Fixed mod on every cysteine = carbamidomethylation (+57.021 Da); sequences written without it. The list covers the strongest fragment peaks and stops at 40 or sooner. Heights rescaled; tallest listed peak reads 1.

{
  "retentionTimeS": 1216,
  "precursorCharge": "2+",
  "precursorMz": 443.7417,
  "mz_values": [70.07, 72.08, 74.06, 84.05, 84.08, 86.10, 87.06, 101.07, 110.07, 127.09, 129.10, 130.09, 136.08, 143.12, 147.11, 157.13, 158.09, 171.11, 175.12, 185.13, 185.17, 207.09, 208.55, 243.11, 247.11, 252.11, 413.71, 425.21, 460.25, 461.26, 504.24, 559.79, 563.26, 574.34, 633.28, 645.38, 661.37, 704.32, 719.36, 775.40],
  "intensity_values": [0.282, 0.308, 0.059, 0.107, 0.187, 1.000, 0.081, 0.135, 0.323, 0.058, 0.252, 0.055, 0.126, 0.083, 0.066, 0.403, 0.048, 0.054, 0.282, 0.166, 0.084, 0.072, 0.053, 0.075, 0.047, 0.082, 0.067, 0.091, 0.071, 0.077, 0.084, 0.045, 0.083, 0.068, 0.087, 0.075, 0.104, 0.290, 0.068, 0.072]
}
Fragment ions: imm P (70.07), imm T (74.06), imm Q-NH3 (84.05), imm L/I (86.10), a(2) (87.06), imm Q (101.07), y(1)-NH3 (158.09), y(1) (175.12), b(3) (243.11), y(4) (460.25)
Assignment: GGQAISTPR (prob. 0.90)
PTMs: none
Formula: C36H63N13O13
Monoisotopic mass: 885.4668 Da
Precursor mass error: +2.3 ppm
Share of listed intensity explained: 37%
Order not fixed by the main ion series: G1-Q3, A4-I5, S6-P8

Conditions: organism=Burkholderia sp. H5.7(2011). enzyme=trypsin. These spectra were measured on Q Exactive.